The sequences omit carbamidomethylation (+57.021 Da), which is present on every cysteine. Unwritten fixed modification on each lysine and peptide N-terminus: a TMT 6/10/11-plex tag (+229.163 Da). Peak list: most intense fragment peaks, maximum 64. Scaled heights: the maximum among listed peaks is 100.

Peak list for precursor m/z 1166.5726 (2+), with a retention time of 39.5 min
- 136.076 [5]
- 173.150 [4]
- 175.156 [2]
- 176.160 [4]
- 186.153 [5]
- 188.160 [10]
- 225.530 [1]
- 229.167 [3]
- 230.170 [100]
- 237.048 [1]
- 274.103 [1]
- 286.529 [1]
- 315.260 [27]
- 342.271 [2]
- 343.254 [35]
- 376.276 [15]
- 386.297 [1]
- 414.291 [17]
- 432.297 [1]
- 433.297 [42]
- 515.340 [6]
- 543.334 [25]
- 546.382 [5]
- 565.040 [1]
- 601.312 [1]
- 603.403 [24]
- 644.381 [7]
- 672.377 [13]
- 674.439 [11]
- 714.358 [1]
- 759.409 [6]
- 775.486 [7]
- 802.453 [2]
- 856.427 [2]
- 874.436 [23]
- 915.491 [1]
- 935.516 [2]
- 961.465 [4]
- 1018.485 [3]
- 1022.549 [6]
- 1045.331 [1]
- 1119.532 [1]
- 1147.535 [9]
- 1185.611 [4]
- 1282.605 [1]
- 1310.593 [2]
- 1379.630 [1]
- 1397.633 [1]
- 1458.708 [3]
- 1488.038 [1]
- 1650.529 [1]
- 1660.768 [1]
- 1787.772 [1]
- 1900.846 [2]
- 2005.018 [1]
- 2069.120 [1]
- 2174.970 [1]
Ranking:
  IAEESDSGEYSCTAGIGK: 0.99
Modifications: only the fixed ones
Calculated monoisotopic mass: 2331.1306 Da
Mass error: +0.0 ppm
Bond coverage: 17 of 17
Observed mass: 2331.131 Da
Annotated peaks:
- 136.076 [5] immonium Y
- 173.150 [4] none
- 175.156 [2] none
- 176.160 [4] none
- 186.153 [5] none
- 188.160 [10] none
- 225.530 [1] none
- 229.167 [3] none
- 230.170 [100] tag ion
- 237.048 [1] none
- 274.103 [1] int. SGE
- 286.529 [1] none
- 315.260 [27] a1
- 342.271 [2] none
- 343.254 [35] b1
- 376.276 [15] y1
- 386.297 [1] a2
- 414.291 [17] b2
- 432.297 [1] none
- 433.297 [42] y2
- 515.340 [6] a3
- 543.334 [25] b3
- 546.382 [5] y3
- 565.040 [1] none
- 601.312 [1] none
- 603.403 [24] y4
- 644.381 [7] a4
- 672.377 [13] b4
- 674.439 [11] y5
- 714.358 [1] none
- 759.409 [6] b5
- 775.486 [7] y6
- 802.453 [2] none
- 856.427 [2] b6-H2O
- 874.436 [23] b6
- 915.491 [1] none
- 935.516 [2] y7
- 961.465 [4] b7
- 1018.485 [3] b8
- 1022.549 [6] y8
- 1045.331 [1] none
- 1119.532 [1] a9
- 1147.535 [9] b9
- 1185.611 [4] y9
- 1282.605 [1] a10
- 1310.593 [2] b10
- 1379.630 [1] none
- 1397.633 [1] b11
- 1458.708 [3] y12
- 1488.038 [1] none
- 1650.529 [1] none
- 1660.768 [1] y14
- 1787.772 [1] none
- 1900.846 [2] y16-H2O
- 2005.018 [1] none
- 2069.120 [1] none
- 2174.970 [1] none

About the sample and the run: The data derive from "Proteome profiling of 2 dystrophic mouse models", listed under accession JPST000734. The analysed material came from Mus musculus. Sample details: strain: C57BL/6 background; material: tibialis anterior muscle; health: mixed: healthy and Duchenne muscular dystrophy models; time: 80 weeks of age; multiplexed genotypes: wild type, mdx, mdx52 (3 mice each); fraction: IEF fraction 17. The protease used was trypsin. Acquisition details: instrument Q Exactive, fragmentation HCD.